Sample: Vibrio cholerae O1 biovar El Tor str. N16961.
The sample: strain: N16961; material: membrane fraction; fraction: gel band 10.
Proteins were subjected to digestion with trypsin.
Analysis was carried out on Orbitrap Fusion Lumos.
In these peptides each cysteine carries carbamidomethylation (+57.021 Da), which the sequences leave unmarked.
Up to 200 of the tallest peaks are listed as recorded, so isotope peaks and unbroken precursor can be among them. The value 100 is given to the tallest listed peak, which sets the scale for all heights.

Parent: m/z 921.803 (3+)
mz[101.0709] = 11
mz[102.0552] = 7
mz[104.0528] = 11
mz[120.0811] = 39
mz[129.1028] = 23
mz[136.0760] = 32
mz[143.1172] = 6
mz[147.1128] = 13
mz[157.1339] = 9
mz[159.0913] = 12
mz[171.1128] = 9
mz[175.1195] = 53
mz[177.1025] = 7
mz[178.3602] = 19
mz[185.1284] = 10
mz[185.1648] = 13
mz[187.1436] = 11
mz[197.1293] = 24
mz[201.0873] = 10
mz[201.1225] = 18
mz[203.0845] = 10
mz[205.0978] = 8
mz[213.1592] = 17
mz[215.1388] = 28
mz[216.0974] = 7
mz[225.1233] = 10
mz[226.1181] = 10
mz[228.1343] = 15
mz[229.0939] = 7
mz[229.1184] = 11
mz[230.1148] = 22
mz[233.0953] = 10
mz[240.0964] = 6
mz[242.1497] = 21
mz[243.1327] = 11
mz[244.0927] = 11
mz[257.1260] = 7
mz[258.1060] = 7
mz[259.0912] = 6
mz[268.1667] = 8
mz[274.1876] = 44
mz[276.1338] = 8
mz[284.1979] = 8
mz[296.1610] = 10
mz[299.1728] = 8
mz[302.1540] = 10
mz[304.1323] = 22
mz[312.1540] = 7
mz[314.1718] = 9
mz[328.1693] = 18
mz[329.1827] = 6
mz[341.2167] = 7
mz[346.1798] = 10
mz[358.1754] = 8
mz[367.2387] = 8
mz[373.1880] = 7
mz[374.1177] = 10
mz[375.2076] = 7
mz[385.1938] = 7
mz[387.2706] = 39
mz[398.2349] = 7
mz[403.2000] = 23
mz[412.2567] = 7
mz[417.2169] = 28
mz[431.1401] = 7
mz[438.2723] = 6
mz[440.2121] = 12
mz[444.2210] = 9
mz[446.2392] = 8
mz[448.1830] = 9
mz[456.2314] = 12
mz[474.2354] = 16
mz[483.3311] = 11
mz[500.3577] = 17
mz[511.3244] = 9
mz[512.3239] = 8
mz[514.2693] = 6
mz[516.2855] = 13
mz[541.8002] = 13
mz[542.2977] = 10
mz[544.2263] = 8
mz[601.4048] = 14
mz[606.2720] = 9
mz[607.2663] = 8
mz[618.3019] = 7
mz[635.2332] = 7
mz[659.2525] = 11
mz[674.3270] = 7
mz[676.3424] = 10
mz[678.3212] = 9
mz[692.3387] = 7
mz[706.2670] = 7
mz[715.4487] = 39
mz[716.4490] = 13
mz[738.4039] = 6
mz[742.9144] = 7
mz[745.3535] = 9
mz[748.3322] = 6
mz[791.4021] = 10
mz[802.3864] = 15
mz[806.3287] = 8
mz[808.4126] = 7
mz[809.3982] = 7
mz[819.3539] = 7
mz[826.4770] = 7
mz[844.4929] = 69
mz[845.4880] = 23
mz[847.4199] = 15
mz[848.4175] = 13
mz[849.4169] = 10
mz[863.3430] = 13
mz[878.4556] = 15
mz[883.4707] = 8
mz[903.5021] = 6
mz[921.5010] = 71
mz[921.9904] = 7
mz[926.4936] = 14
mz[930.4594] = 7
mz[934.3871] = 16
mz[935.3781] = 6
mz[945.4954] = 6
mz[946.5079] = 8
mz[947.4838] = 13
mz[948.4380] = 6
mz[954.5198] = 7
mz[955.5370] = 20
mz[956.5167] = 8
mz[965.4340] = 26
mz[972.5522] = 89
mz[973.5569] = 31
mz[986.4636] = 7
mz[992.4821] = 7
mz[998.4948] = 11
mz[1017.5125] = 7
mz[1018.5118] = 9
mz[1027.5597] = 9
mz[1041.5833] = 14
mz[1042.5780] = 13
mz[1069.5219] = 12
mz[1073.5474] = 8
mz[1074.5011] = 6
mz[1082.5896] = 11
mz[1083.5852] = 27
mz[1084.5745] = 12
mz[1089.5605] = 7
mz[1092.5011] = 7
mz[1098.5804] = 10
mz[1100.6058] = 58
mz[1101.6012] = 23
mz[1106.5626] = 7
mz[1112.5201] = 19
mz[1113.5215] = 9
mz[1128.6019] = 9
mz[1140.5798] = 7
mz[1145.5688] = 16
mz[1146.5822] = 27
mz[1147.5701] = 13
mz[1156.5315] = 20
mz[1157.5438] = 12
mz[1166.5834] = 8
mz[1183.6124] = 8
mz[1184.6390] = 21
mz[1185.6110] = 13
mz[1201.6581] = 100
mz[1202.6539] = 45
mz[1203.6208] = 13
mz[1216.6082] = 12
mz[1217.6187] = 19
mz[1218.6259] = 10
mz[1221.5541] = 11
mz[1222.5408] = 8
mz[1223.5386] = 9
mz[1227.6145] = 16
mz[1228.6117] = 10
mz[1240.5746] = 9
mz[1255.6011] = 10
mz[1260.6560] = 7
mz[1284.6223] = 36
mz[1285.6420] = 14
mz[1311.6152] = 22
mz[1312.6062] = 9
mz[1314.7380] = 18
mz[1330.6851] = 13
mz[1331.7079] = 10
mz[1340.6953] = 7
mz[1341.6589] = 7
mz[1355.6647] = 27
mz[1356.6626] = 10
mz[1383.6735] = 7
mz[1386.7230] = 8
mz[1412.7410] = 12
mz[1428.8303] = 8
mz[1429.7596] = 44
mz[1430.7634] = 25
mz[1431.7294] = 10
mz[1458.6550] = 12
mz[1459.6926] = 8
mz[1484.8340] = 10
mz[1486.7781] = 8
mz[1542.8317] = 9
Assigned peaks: {"175.1195": "y1 +R", "274.1876": "y2 +V", "387.2706": "y3 +I", "500.3577": "y4 +L", "601.4048": "y5 +T", "715.4487": "y6 +N", "844.4929": "y7 +E", "972.5522": "y8 +Q", "1100.6058": "y9 +Q", "1201.6581": "y10 +T", "1314.7380": "y11 +I", "1429.7596": "y12 +D", "1542.8317": "y13 +I", "215.1388": "b2 +IT", "346.1798": "b3 +M", "417.2169": "b4 +A", "516.2855": "b5 +V", "791.4021": "b8 +AGF", "1092.5011": "b11 +GDE", "1221.5541": "b12 +E", "483.3311": "y4-NH3", "826.4770": "y7-H2O", "954.5198": "y8-H2O", "955.5370": "y8-NH3", "1082.5896": "y9-H2O", "1083.5852": "y9-NH3", "541.8002": "y9-H2O++", "1184.6390": "y10-NH3", "1412.7410": "y12-NH3", "197.1293": "b2-H2O", "328.1693": "b3-H2O", "1074.5011": "b11-H2O", "187.1436": "a2", "143.1172": "AV-CO internal", "171.1128": "AV internal", "177.1025": "GF-CO internal", "185.1648": "IV-CO internal", "201.1225": "ID-CO internal", "203.0845": "MA internal", "205.0978": "GF internal", "213.1592": "IV internal", "216.0974": "NT internal", "225.1233": "EI-H2O internal", "228.1343": "VAG internal", "229.1184": "ID internal", "230.1148": "TQ internal", "233.0953": "TM internal", "242.1497": "AVA internal", "243.1327": "EI internal", "244.0927": "EN internal", "257.1260": "QQ internal", "259.0912": "EE internal", "276.1338": "AGF internal", "299.1728": "AVAG internal", "302.1540": "MAV internal", "304.1323": "TMA internal", "329.1827": "NTL internal", "358.1754": "TQQ internal", "373.1880": "MAVA internal", "374.1177": "DEE internal", "403.2000": "TMAV internal", "431.1401": "GDEE internal", "101.0709": "immonium Q", "102.0552": "immonium E", "104.0528": "immonium M", "120.0811": "immonium F", "542.2977": "y9-H2O++ isotope", "716.4490": "y6 isotope", "973.5569": "y8 isotope", "1101.6012": "y9 isotope", "1202.6539": "y10 isotope", "1430.7634": "y12 isotope"}
Assignment: ITMAVAGFGDEEIDITQQENTLIVR (confidence 99%)
Mods: none; Monoisotopic mass: 2762.3797 Da; Intensity explained: 50%; Bonds covered: 19 of 24; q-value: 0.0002; Protein match: 16 kDa heat shock protein A (VC_0018, Q9KVX0); Organism: Vibrio cholerae; Measured neutral mass: 2762.387 Da; Residues whose order the peaks leave open: I1-T2, A6-F8, G9-E11